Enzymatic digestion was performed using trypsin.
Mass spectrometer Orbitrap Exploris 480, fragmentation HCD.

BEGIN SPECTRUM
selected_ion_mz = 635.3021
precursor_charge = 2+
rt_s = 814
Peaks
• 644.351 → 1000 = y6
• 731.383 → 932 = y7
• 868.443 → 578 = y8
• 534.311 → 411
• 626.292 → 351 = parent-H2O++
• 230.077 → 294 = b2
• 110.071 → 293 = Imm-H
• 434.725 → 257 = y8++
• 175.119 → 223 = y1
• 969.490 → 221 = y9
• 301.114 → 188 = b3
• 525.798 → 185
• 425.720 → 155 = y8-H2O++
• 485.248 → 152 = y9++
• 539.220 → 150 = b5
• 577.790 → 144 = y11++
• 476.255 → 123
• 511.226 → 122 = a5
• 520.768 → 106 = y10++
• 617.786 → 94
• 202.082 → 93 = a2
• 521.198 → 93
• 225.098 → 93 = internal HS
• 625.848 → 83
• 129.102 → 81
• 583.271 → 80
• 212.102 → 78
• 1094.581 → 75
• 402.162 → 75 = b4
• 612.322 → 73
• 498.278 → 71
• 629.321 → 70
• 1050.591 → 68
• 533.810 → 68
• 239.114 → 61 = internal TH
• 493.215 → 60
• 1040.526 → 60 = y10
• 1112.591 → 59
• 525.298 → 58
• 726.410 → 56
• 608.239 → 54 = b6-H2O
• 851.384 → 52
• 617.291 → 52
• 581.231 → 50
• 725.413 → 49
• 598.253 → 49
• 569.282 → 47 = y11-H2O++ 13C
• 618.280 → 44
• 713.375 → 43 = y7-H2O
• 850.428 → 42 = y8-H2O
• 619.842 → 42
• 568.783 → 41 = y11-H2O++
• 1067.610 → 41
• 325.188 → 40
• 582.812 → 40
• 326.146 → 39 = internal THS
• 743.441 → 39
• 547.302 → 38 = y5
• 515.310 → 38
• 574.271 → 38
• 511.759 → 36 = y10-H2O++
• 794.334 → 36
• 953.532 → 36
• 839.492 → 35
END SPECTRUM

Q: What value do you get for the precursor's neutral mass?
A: Neutral mass = 2 × (m/z − 1.00728) = 1268.590 Da.

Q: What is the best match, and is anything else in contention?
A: DNATHSPAGPFR
Confidence in the match: near certain

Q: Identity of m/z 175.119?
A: At m/z 175.119: y1, corresponding to the last residue (R), charge 1+.

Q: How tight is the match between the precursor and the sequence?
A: The m/z should be 635.3022 in theory, so the error is -0.1 ppm.